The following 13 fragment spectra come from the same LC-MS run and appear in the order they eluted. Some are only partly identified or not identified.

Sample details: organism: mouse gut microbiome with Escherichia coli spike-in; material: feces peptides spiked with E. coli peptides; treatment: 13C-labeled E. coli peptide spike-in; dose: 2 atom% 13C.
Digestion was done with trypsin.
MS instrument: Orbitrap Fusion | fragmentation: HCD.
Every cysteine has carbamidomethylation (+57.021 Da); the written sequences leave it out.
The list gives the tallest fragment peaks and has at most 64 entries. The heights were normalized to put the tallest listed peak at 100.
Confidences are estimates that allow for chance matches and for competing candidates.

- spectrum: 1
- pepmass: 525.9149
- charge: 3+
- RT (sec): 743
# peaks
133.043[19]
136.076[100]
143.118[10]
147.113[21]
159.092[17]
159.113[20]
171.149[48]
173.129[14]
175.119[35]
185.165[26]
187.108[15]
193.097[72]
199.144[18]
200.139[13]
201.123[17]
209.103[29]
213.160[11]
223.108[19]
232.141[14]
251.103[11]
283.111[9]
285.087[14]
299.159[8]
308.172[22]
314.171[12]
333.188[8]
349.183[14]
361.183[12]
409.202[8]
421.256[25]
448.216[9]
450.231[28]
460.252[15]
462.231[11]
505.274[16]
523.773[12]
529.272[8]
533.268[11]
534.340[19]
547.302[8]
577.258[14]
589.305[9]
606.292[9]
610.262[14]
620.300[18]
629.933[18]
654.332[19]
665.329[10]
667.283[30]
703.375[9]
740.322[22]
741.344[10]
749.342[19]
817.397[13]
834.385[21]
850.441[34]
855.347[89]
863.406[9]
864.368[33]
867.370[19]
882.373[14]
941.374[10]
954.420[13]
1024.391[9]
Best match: AHVLICGGTGCTSSR
Reliability: 99%
Mass error: -4.1 ppm
Share of listed intensity explained: 23%
Fragment annotation:
133.043 → imm C(cam)
175.119 → y1
209.103 → b2
308.172 → b3
349.183 → y3
421.256 → b4
450.231 → y4
534.340 → b5
610.262 → y5
667.283 → y6
864.368 → y9-H2O
882.373 → y9
1024.391 → y10-H2O

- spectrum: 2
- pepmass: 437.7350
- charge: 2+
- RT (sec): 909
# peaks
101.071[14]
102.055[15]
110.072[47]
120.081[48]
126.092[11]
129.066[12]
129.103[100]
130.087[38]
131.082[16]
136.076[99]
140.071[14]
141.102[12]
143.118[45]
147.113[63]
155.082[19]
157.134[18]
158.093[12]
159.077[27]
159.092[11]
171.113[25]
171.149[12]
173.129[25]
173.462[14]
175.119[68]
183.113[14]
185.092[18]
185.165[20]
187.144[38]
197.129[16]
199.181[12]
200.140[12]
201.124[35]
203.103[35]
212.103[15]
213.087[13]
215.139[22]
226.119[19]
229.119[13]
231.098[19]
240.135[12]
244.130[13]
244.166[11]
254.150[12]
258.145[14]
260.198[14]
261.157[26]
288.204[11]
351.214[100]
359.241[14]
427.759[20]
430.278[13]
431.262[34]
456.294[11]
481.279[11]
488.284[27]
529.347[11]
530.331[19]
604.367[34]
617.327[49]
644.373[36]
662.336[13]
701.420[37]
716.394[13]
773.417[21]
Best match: TEDVAALR
Reliability: 99%
Mass error: -0.2 ppm
Share of listed intensity explained: 16%
Fragment annotation:
102.055 → imm E
158.093 → y1-NH3
175.119 → y1
203.103 → a2
213.087 → b2-H2O
231.098 → b2
288.204 → y2
359.241 → y3
430.278 → y4
529.347 → y5
644.373 → y6
773.417 → y7

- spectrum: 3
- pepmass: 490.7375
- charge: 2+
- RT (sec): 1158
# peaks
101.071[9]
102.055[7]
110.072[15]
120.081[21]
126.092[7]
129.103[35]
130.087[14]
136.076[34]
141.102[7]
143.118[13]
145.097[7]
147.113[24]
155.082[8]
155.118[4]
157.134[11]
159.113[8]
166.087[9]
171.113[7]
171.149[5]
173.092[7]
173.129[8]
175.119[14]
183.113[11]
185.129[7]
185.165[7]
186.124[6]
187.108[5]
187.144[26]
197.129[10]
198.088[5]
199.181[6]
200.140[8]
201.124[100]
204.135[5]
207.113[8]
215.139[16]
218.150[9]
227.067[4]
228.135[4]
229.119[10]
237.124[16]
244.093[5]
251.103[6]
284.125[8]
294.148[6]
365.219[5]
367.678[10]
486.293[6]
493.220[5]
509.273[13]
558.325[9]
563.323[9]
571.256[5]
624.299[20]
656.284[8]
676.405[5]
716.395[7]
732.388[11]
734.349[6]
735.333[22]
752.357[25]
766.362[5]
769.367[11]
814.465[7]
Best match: no reliable match

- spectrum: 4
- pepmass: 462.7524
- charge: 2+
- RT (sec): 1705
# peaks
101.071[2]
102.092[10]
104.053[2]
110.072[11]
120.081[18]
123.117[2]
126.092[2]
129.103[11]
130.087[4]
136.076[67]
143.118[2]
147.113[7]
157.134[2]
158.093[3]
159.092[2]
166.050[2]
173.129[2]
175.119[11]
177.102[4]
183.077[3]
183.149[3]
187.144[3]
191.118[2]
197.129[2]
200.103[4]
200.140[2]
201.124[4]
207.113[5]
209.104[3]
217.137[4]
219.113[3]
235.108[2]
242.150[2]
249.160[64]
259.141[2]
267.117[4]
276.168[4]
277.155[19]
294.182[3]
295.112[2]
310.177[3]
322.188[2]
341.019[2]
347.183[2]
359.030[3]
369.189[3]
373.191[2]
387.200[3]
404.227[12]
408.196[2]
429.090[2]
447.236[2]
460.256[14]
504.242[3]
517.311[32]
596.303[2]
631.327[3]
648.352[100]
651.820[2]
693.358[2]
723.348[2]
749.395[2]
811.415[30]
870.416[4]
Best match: LYMLQTR
Reliability: 90%
Mass error: +0.4 ppm
Share of listed intensity explained: 68%
Fragment annotation:
101.071 → imm Q
104.053 → imm M
136.076 → imm Y
158.093 → y1-NH3
175.119 → y1
242.150 → internal LQ
249.160 → a2
267.117 → internal YM-CO
276.168 → y2
277.155 → b2
295.112 → internal YM
373.191 → internal MLQ
387.200 → y3-NH3
404.227 → y3
408.196 → b3
517.311 → y4
631.327 → b5-H2O
648.352 → y5
811.415 → y6

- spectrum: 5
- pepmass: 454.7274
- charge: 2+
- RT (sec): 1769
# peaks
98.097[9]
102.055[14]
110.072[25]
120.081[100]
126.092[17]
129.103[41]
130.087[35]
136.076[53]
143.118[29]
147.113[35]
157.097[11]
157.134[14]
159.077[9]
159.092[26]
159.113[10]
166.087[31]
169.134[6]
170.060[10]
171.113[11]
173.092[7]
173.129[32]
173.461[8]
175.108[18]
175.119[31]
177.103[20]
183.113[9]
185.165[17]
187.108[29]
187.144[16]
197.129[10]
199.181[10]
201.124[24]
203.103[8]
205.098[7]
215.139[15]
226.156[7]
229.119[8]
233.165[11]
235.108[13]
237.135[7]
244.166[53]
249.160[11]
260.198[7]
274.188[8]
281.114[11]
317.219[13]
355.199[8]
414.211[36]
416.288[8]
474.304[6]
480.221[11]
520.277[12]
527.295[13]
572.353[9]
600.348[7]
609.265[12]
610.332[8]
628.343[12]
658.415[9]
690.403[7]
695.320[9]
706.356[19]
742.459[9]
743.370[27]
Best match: no peptide assigned

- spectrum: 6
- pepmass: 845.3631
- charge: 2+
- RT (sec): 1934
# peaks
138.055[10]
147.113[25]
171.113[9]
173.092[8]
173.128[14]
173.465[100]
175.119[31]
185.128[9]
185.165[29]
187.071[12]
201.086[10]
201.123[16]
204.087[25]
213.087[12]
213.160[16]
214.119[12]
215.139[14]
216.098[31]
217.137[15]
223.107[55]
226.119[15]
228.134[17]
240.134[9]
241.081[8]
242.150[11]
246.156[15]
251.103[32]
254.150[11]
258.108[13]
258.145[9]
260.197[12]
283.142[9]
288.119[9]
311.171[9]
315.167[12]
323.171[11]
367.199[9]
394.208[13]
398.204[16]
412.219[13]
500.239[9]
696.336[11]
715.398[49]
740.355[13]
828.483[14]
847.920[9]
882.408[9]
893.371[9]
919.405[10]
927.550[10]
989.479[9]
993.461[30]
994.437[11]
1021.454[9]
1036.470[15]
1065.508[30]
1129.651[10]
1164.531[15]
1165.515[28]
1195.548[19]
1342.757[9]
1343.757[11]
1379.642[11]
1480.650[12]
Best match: none found

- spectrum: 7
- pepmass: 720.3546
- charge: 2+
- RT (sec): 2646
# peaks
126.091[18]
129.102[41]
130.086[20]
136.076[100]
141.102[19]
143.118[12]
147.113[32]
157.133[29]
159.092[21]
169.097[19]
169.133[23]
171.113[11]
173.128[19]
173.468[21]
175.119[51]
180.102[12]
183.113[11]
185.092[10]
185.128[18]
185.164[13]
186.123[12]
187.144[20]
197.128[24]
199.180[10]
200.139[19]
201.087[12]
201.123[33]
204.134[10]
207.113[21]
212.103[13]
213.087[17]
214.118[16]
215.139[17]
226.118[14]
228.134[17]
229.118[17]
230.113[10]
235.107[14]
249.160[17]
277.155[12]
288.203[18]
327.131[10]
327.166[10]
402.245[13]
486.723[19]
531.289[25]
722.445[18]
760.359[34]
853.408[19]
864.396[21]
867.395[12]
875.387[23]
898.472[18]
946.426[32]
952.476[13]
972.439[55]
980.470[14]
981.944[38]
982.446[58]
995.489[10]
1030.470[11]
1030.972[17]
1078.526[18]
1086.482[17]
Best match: no confident match

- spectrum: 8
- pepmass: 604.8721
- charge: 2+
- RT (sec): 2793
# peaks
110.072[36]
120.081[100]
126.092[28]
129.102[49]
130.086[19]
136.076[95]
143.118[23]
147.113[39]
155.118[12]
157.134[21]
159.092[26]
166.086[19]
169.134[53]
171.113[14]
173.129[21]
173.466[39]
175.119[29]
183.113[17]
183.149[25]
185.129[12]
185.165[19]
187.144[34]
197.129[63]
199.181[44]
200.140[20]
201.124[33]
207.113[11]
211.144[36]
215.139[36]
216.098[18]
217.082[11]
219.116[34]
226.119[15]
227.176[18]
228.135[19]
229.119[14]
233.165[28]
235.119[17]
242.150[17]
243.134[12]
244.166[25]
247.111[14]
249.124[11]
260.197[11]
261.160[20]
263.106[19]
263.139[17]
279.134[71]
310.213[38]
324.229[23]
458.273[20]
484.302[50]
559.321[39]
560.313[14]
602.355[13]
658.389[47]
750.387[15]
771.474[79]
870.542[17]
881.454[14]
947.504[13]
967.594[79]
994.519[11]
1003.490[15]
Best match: no reliable match

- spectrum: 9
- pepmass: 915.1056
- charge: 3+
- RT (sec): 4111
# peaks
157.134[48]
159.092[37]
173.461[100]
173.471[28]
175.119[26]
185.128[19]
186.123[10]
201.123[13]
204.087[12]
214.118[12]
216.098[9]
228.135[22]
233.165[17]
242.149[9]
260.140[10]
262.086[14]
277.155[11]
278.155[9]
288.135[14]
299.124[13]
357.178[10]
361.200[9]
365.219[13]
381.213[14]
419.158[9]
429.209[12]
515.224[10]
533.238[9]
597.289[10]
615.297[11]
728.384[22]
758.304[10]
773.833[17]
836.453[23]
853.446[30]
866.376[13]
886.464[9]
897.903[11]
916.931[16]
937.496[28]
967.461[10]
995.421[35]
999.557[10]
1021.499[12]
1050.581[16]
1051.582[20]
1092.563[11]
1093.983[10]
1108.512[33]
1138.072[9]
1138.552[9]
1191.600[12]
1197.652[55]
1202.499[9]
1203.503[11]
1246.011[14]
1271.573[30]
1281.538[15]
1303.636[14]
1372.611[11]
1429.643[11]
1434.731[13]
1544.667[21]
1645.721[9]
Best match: NSNQADQTCVSQNVFLTGDLYQIK
Reliability: 90%
Mass error: +1.1 ppm
Share of listed intensity explained: 17%
Fragment annotation:
288.135 → a3
381.213 → y6-H2O^2+
515.224 → b5
758.304 → b7
836.453 → y7
937.496 → y8
1050.581 → y9
1051.582 → y9 isotope
1197.652 → y10

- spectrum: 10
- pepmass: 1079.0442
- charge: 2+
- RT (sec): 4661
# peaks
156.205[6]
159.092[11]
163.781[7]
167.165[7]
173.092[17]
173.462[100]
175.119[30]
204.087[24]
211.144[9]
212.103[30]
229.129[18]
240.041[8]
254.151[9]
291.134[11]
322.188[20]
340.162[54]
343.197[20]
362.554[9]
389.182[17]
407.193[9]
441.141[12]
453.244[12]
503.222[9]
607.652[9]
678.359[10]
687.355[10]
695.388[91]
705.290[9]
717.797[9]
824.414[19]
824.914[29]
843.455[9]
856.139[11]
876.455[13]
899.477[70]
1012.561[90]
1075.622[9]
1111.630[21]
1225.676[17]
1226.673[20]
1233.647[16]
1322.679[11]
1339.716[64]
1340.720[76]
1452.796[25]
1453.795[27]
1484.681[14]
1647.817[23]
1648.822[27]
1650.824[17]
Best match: SDYPNQINNVLGFPYIFR
Reliability: 95%
Mass error: +2.2 ppm
Share of listed intensity explained: 55%
Fragment annotation:
175.119 → y1
322.188 → y2
340.162 → internal PNQ
453.244 → internal PNQI
503.222 → internal YPNQ
678.359 → y5-NH3
695.388 → y5
705.290 → b6
899.477 → y7
1012.561 → y8
1111.630 → y9
1225.676 → y10
1226.673 → y10 isotope
1322.679 → y11-NH3
1339.716 → y11
1340.720 → y11 isotope
1452.796 → y12
1453.795 → y12 isotope

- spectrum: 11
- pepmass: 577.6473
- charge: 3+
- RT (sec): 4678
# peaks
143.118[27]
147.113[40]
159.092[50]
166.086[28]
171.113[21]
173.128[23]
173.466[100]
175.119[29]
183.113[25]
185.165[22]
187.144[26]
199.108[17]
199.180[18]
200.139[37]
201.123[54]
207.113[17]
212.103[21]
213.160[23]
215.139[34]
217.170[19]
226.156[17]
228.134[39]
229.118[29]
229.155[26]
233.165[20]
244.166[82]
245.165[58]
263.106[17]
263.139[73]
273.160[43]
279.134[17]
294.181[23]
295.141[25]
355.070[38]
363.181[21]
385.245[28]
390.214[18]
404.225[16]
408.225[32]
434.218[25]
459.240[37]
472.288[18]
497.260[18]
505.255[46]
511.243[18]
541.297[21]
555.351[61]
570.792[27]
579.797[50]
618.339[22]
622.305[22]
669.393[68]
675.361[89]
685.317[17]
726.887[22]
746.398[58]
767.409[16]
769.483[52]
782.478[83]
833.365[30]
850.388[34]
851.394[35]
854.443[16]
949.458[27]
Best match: VEQALMVTIAGIAAGMR
Reliability: 99%
Mass error: -1.1 ppm
Share of listed intensity explained: 19%
Fragment annotation:
175.119 → y1
201.123 → a2
229.118 → b2
363.181 → y3
434.218 → y4
505.255 → y5
541.297 → b5
618.339 → y6
675.361 → y7
746.398 → y8
854.443 → b8-H2O

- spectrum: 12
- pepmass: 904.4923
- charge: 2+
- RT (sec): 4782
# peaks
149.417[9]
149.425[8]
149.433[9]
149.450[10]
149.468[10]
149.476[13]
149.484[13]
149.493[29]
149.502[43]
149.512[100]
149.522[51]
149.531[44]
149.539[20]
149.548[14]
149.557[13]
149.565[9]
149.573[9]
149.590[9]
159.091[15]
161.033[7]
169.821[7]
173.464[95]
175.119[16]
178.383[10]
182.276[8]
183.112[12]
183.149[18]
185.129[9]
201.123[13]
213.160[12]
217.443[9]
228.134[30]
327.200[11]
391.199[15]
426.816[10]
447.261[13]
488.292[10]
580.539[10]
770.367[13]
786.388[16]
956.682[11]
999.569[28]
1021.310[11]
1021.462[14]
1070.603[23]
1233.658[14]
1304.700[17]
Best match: INYLAYAPEIAAVMLR
Reliability: 90%
Mass error: -0.1 ppm
Share of listed intensity explained: 16%
Fragment annotation:
175.119 → y1
228.134 → b2
391.199 → b3
999.569 → y9
1070.603 → y10
1233.658 → y11
1304.700 → y12

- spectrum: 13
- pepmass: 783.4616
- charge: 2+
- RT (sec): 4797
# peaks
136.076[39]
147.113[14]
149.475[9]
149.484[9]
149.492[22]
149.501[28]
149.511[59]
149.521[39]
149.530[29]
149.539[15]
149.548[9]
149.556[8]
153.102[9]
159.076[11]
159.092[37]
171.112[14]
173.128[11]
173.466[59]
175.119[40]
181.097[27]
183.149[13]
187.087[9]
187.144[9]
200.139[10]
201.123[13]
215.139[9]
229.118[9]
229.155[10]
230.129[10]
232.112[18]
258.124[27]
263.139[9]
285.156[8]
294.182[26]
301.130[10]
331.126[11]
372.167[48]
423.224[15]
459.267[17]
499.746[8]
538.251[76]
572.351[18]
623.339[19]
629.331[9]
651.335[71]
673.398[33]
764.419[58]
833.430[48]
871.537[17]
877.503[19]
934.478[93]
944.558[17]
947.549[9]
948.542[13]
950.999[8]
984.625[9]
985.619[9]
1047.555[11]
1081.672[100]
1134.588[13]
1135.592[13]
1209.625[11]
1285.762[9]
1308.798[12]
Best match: AWNLPIGTLAQLLR
Reliability: 85%
Mass error: -0.2 ppm
Share of listed intensity explained: 20%
Fragment annotation:
159.092 → imm W
175.119 → y1
230.129 → a2
258.124 → b2
372.167 → b3
871.537 → y8
984.625 → y9
1081.672 → y10
1308.798 → y12